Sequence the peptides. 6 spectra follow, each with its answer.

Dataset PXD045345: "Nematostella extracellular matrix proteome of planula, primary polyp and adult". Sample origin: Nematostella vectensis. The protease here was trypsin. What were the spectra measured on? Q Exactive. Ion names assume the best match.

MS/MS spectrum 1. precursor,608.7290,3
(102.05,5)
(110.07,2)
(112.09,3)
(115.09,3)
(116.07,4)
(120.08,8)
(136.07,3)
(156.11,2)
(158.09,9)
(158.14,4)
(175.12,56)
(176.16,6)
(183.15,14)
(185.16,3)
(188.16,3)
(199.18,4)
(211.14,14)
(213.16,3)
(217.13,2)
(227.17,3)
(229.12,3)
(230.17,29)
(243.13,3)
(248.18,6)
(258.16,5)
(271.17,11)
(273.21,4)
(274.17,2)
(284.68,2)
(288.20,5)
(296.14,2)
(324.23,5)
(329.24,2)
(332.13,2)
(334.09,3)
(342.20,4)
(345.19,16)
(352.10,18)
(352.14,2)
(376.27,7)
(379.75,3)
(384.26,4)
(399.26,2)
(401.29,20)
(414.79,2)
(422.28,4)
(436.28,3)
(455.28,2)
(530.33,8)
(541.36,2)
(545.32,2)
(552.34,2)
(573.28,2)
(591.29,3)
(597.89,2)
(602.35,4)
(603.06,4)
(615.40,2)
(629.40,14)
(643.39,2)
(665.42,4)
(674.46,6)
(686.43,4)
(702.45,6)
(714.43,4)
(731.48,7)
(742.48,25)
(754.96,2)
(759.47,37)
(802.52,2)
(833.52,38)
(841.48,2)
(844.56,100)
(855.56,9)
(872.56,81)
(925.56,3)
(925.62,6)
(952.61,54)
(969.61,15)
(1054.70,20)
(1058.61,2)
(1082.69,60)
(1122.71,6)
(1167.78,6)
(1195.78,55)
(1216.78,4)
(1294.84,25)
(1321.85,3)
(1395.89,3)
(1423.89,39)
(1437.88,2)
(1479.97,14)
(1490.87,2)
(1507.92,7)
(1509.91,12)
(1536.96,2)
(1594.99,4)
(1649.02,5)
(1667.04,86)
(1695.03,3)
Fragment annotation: imm. E at 102.05, imm. R-NH3 at 112.09, y1-NH3 at 158.09, y1 at 175.12, int(LP-CO) at 183.15, int(LV-CO) at 185.16, int(IL-CO) at 199.18, int(LP) at 211.14, int(LV) at 213.16, int(IL) at 227.17, int(VE) at 229.12, tag ion at 230.17, int(EL) at 243.13, y2-NH3 at 271.17, y2 at 288.20, int(LPI) at 324.23, int(LVE) at 342.20, b1 at 345.19, y3-NH3 at 384.26, y3 at 401.29, int(ILVE) at 455.28, y4 at 530.33, int(PILVE) at 552.34, y5 at 629.40, int(PILVEL) at 665.42, a2 at 674.46, b2 at 702.45, a3 at 731.48, y6 at 742.48, b3 at 759.47, a4 at 844.56, y7 at 855.56, b4 at 872.56, y8 at 952.61, b5 at 969.61, a6 at 1054.70, b6 at 1082.69, y10 at 1122.71, a7 at 1167.78, b7 at 1195.78, b8 at 1294.84, a9 at 1395.89, b9 at 1423.89, y11 at 1479.97, b10 at 1536.96
Candidates:
#1 (+229.16)-DK(+229.16)GLPILVELLR, firm
Modifications: a TMT 6/10/11-plex tag on the N-terminus and a TMT 6/10/11-plex tag on K2; Error: +0.1 ppm; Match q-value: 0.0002; Precursor neutral mass: 1823.165 Da

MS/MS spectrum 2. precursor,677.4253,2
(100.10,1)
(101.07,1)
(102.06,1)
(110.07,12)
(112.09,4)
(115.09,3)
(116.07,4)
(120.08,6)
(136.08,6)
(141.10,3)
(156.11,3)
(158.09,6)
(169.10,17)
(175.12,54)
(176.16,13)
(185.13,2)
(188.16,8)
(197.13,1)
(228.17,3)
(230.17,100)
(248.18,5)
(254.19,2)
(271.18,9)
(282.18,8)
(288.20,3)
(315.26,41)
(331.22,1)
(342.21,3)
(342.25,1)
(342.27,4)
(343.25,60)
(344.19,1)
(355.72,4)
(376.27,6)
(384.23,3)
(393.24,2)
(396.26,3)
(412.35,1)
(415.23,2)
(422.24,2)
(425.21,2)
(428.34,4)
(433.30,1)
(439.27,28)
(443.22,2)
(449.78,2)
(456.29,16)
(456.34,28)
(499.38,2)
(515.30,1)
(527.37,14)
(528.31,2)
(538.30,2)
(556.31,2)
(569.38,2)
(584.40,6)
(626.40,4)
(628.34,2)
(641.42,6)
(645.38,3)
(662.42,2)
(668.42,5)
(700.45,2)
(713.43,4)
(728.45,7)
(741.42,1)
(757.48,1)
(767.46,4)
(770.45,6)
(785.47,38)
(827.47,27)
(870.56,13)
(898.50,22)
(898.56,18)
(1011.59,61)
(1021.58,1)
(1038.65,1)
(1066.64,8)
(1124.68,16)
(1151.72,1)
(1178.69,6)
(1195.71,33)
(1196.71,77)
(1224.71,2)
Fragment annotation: imm. R-NH3 at 112.09, int(PA-CO) at 141.10, y1-NH3 at 158.09, int(PA) at 169.10, y1 at 175.12, int(LA) at 185.13, tag ion at 230.17, y2-NH3 at 271.18, int(IPA) at 282.18, y2 at 288.20, a1 at 315.26, y3-NH3 at 342.21, b1 at 343.25, a2 at 428.34, y4-NH3 at 439.27, y4 at 456.29, b2 at 456.34, a3 at 499.38, b3 at 527.37, y5 at 569.38, b4 at 584.40, y6 at 626.40, b5 at 641.42, precursor-H2O++ at 668.42, a6 at 700.45, y7 at 713.43, b6 at 728.45, a7 at 757.48, b7-H2O at 767.46, y8 at 770.45, b7 at 785.47, y9 at 827.47, a8 at 870.56, y10 at 898.50, b8 at 898.56, y11 at 1011.59, a10 at 1038.65, b10 at 1066.64
Candidates:
#1 (+229.16)-ILAGGSGIPAIR, firm
Modifications: a TMT 6/10/11-plex tag on the N-terminus; Error: +1.3 ppm; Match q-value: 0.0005; Precursor neutral mass: 1352.836 Da

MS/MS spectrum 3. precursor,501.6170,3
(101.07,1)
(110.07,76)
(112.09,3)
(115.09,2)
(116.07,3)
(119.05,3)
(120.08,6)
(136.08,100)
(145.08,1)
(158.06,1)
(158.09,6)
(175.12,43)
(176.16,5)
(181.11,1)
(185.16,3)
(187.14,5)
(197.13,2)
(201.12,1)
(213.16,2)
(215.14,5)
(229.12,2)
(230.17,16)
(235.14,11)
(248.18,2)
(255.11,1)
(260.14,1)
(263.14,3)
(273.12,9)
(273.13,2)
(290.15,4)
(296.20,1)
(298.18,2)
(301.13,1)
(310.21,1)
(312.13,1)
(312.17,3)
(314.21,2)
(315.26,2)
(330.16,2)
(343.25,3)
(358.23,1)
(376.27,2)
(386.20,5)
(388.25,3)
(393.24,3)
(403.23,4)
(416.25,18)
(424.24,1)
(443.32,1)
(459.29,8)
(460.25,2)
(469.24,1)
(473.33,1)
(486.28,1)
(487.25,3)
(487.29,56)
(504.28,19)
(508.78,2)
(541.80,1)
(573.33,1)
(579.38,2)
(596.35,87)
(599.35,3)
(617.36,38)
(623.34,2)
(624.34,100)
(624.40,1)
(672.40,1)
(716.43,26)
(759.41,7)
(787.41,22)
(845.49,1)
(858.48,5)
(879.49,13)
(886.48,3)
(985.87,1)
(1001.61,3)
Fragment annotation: imm. H at 110.07, imm. R-NH3 at 112.09, imm. Y at 136.08, y1-NH3 at 158.09, y1 at 175.12, int(VL-CO) at 185.16, int(LT-CO) at 187.14, int(LT-H2O) at 197.13, int(LD-CO) at 201.12, int(VL) at 213.16, int(LT) at 215.14, int(LD) at 229.12, tag ion at 230.17, int(YV-CO) at 235.14, int(YV) at 263.14, y2-NH3 at 273.12, int(HY-CO) at 273.13, y2 at 290.15, int(VLT-H2O) at 296.20, int(HY) at 301.13, int(VLT) at 314.21, int(TLD) at 330.16, y3-NH3 at 386.20, a1 at 388.25, y3 at 403.23, b1 at 416.25, a2 at 459.29, y4-NH3 at 487.25, b2 at 487.29, y4 at 504.28, y8++ at 508.78, b7-H2O++ at 541.80, a3 at 596.35, y5-H2O at 599.35, y5 at 617.36, b3 at 624.34, y6 at 716.43, a4 at 759.41, b4 at 787.41, a5 at 858.48, y7 at 879.49, b5 at 886.48
Candidates:
#1 (+229.16)-WAHYVLTLDR, firm
Modifications: a TMT 6/10/11-plex tag on the N-terminus; Error: +3.1 ppm; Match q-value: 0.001; Precursor neutral mass: 1501.829 Da

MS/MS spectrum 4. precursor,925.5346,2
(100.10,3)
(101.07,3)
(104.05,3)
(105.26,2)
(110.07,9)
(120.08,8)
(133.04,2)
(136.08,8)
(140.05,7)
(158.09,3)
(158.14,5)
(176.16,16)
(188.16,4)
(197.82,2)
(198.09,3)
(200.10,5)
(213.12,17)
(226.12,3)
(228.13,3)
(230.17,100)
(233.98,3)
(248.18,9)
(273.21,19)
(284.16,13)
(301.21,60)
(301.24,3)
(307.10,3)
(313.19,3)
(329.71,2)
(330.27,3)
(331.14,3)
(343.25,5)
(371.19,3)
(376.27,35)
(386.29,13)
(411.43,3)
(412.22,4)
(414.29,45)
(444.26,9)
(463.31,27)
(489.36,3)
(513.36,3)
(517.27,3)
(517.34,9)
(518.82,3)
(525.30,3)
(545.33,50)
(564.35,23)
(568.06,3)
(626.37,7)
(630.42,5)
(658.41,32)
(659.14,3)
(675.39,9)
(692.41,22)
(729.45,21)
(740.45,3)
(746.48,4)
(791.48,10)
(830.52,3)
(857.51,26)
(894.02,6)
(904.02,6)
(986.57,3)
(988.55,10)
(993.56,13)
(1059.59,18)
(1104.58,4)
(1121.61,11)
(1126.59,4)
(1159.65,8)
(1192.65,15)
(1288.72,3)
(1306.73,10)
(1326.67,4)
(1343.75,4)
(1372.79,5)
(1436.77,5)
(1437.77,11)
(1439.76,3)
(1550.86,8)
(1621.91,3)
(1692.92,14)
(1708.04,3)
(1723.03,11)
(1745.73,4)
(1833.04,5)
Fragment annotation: imm. Q at 101.07, imm. M at 104.05, int(AQ) at 200.10, int(VQ) at 228.13, tag ion at 230.17, a1 at 273.21, b1 at 301.21, int(LAQ) at 313.19, int(AQM) at 331.14, y1 at 376.27, a2 at 386.29, b2 at 414.29, y2 at 463.31, a3 at 517.34, b3 at 545.33, y3 at 564.35, a4 at 630.42, b4 at 658.41, y4-NH3 at 675.39, y4 at 692.41, b5 at 729.45, y5 at 791.48, b6 at 857.51, b7 at 988.55, y7 at 993.56, b8 at 1059.59, y8-NH3 at 1104.58, y8 at 1121.61, y9 at 1192.65, y10-NH3 at 1288.72, y11 at 1436.77
Candidates:
#1 (+229.16)-AIMLAQMAVQTSK(+229.16), firm
Modifications: a TMT 6/10/11-plex tag on the N-terminus and a TMT 6/10/11-plex tag on K13; Error: -1.3 ppm; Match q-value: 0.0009; Precursor neutral mass: 1849.055 Da

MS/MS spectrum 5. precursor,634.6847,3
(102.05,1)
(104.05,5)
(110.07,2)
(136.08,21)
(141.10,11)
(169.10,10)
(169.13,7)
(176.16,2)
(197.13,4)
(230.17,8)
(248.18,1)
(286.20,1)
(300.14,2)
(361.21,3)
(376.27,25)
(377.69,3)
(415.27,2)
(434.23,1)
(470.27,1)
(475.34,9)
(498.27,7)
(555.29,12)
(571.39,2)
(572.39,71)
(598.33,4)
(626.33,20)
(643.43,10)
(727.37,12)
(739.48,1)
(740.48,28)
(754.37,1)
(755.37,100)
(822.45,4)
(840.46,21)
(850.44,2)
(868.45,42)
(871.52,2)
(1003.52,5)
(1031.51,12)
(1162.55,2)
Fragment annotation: imm. E at 102.05, imm. M at 104.05, imm. H at 110.07, imm. Y at 136.08, int(PA-CO) at 141.10, int(PA) at 169.10, int(PV-CO) at 169.13, int(PV) at 197.13, tag ion at 230.17, int(MPA) at 300.14, b1 at 361.21, y1 at 376.27, a2 at 470.27, y2 at 475.34, b2 at 498.27, b3 at 555.29, y3 at 572.39, a4 at 598.33, b4 at 626.33, y4 at 643.43, a5 at 727.37, y5 at 740.48, b5 at 755.37, a6 at 840.46, b6-H2O at 850.44, b6 at 868.45, y6 at 871.52, a7 at 1003.52, b7 at 1031.51, b8 at 1162.55
Candidates:
#1 (+229.16)-MHGAEIYMPAPVK(+229.16), firm
Modifications: a TMT 6/10/11-plex tag on the N-terminus and a TMT 6/10/11-plex tag on K13; Error: +0.7 ppm; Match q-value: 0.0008; Precursor neutral mass: 1901.032 Da

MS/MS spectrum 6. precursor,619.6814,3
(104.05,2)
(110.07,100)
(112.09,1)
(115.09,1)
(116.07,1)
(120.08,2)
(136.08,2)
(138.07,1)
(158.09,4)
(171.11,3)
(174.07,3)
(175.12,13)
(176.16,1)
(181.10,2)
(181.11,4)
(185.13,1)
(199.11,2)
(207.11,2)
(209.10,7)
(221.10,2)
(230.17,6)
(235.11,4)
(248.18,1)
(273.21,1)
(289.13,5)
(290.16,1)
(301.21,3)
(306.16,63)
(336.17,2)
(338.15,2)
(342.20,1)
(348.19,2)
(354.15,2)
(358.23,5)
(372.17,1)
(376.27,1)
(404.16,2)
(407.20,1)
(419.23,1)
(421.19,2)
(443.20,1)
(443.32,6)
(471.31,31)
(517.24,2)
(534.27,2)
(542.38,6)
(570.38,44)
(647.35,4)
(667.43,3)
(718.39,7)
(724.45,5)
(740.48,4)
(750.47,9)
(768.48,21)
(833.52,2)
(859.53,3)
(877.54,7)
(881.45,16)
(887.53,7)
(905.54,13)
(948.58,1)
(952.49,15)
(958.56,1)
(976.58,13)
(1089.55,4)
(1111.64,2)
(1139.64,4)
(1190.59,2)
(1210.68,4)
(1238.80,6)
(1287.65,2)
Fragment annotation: imm. M at 104.05, imm. H at 110.07, imm. R-NH3 at 112.09, imm. Y at 136.08, y1-NH3 at 158.09, int(GL) at 171.11, y1 at 175.12, int(PT-H2O) at 181.10, int(HA-CO) at 181.11, int(AI) at 185.13, int(PT) at 199.11, int(AY-CO) at 207.11, int(HA) at 209.10, tag ion at 230.17, int(AY) at 235.11, a1 at 273.21, y2-NH3 at 289.13, b1 at 301.21, y2 at 306.16, int(PTH) at 336.17, int(ILD) at 342.20, int(YAI) at 348.19, b2 at 358.23, int(HAY) at 372.17, y3-NH3 at 404.16, int(PTHA) at 407.20, int(AYAI) at 419.23, y3 at 421.19, int(HAYA) at 443.20, a3 at 443.32, b3 at 471.31, y4-NH3 at 517.24, y4 at 534.27, a4 at 542.38, b4 at 570.38, y5 at 647.35, b5 at 667.43, y6 at 718.39, a6 at 740.48, b6-H2O at 750.47, b6 at 768.48, a7 at 877.54, y7 at 881.45, b7-H2O at 887.53, b7 at 905.54, a8 at 948.58, y8 at 952.49, b8-H2O at 958.56, b8 at 976.58, y9 at 1089.55, a9 at 1111.64, b9 at 1139.64, y10 at 1190.59, b10 at 1210.68, y11 at 1287.65
Candidates:
#1 (+229.16)-AGLVPTHAYAILDMR, firm
Modifications: a TMT 6/10/11-plex tag on the N-terminus; Error: +2.3 ppm; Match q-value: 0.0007; Precursor neutral mass: 1856.022 Da